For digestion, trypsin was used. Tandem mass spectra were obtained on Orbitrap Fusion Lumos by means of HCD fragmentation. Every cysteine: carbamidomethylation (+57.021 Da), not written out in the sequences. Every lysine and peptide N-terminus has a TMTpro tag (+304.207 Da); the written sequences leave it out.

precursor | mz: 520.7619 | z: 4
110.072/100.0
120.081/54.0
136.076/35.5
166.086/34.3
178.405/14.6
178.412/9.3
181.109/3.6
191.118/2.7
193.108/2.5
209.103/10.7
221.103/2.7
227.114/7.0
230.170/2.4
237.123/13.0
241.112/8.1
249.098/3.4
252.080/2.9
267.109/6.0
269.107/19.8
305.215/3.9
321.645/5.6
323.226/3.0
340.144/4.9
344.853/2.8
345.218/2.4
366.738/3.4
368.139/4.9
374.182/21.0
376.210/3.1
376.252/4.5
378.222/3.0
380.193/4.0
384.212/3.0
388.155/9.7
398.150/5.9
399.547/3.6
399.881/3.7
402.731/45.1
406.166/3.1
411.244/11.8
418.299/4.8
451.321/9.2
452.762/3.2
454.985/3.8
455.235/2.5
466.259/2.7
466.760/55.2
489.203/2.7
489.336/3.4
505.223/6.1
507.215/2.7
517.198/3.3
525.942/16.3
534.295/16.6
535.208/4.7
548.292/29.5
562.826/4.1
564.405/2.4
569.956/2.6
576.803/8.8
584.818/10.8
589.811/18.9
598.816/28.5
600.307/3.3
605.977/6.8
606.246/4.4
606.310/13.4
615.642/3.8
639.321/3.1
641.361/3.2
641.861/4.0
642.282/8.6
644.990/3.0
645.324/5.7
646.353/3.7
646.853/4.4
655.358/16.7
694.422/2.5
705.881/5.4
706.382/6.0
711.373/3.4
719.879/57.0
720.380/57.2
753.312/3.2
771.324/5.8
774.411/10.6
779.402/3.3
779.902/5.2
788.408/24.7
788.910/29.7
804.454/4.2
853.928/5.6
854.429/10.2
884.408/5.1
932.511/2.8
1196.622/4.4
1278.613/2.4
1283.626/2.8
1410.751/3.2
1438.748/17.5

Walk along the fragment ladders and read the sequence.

The precursor appears at m/z 520.7619 with charge 4+; its neutral mass is 2079.018 Da.

Take water plus a proton (19.018) as the start and read the y series from the C-terminus:
y1 166.086: +147.068 = F
y2 237.123: +71.037 = A
y3 374.182: +137.059 = H
y4 505.223: +131.041 = M
y5 642.282: +137.059 = H
y6 771.324: +129.042 = E
y7 884.408: +113.084 = L/I
Step from the last y ion to MH+: 1195.62 = an open gap

b series, N-terminal end first, starting from the mass of a proton (1.007):
b1 418.299: +417.292 = L/I with the terminal +304.21
b(n) 804.454: +386.155 = an open gap
b(n) 932.511: +128.057 = Q
b(n) 1196.622: +264.111 = possibly T + Y (order not shown)
b(n) 1438.748: +242.126 = possibly E + L/I (order not shown)

Result: L[386.155]Q[264.111]LEHMHAF, incomplete where a mass is shown. Mass does not tell L from I, so L stands for either.

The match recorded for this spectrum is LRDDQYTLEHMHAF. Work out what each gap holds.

- RDD: calculated 386.155, observed 386.155
- YT: calculated 264.111, observed 264.111
Whole peptide: calculated 2079.017 Da, measured 2079.018.

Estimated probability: 0.99
Assigned peaks:
| m/z | ion |
|---|---|
| 166.09 | y(1) |
| 237.12 | y(2) |
| 374.18 | y(3) |
| 505.22 | y(4) |
| 642.28 | y(5) |
| 321.65 | y(5)^2 |
| 771.32 | y(6) |
| 884.41 | y(7) |
| 418.30 | b(1) |
| 345.22 | b(3)^2 |
| 804.45 | b(4) |
| 402.73 | b(4)^2 |
| 932.51 | b(5) |
| 466.76 | b(5)^2 |
| 548.29 | b(6)^2 |
| 1196.62 | b(7) |
| 598.82 | b(7)^2 |
| 655.36 | b(8)^2 |
| 1438.75 | b(9) |
| 719.88 | b(9)^2 |
| 788.41 | b(10)^2 |
| 525.94 | b(10)^3 |
| 853.93 | b(11)^2 |
| 753.31 | y(6)-18 |
| 589.81 | b(7)-18^2 |
| 646.35 | b(8)-18^2 |
| 711.37 | b(9)-17^2 |
| 779.40 | b(10)-18^2 |
| 779.90 | b(10)-17^2 |
| 1410.75 | a(9) |
| 181.11 | int(HA-28) |
| 209.10 | int(HA) |
| 241.11 | int(HM-28) |
| 249.10 | int(EH-18) |
| 267.11 | int(EH) |
| 269.11 | int(HM) |
| 340.14 | int(MHA) |
| 380.19 | int(LEH) |
| 398.15 | int(EHM) |
| 406.17 | int(HMH) |
| 535.21 | int(EHMH) |
| 110.07 | imm(H) |
| 120.08 | imm(F) |
| 136.08 | imm(Y) |
| 305.22 | cleaved tag |
| 646.85 | b(8)-18^2 isotope |
| 720.38 | b(9)^2 isotope |
| 788.91 | b(10)^2 isotope |
| 854.43 | b(11)^2 isotope |